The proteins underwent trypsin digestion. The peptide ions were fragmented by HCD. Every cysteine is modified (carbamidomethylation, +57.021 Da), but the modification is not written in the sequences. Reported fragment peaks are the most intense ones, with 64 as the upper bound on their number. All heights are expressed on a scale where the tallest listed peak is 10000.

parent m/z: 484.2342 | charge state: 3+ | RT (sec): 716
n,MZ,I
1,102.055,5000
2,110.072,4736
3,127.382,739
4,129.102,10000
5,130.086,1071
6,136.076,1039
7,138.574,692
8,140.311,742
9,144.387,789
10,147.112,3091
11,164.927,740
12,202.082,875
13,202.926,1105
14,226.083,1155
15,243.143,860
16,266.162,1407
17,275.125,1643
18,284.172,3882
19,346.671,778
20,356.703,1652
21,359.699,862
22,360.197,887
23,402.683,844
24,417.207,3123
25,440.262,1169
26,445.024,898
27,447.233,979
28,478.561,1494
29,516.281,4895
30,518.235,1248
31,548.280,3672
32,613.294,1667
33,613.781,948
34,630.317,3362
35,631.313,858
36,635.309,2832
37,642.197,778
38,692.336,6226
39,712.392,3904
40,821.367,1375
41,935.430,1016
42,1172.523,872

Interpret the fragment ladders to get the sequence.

Precursor m/z = 484.2342, charge = 3+, neutral mass = 1449.681 Da.

The y series is read from the C-terminus and starts from water plus a proton (19.018):
y1 147.112: +128.094 = K
y2 284.172: +137.060 = H
y3 447.233: +163.061 = Y
y4 548.280: +101.047 = T
y5 635.309: +87.029 = S
y6 692.336: +57.027 = G
y7 821.367: +129.031 = E
y8 935.430: +114.063 = N
Last y ion to whole peptide (MH+): 515.26 = a gap, not read here

In the b series, reading runs from the N-terminus and begins at a proton (1.007):
b2 243.143: +242.136 = possibly E + L/I, or K + N (order not shown)
b4 417.207: +174.064 = perhaps S + S
b5 516.281: +99.074 = V
b6 630.317: +114.036 = N

These steps get as far as [gap 242.136][gap 174.064]VNEGSTYHK, leaving the gaps open.

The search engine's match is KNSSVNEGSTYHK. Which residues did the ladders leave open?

KN accounts for the 242.136 gap (calc. 242.138).
SS accounts for the 174.064 gap (calc. 174.064).
Whole peptide: calculated 1449.685 Da, measured 1449.681.

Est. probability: 99%
Marked peaks: 102.06 immonium E, 110.07 immonium H, 129.10 y1-H2O, 130.09 y1-NH3, 136.08 immonium Y, 147.11 y1, 202.08 int. NS, 243.14 b2, 266.16 y2-H2O, 284.17 y2, 346.67 y6 2+, 402.68 y7-NH3 2+, 417.21 b4, 447.23 y3, 478.56 precursor-NH3 3+, 516.28 b5, 548.28 y4, 613.29 b6-NH3, 630.32 b6, 635.31 y5, 692.34 y6, 821.37 y7, 935.43 y8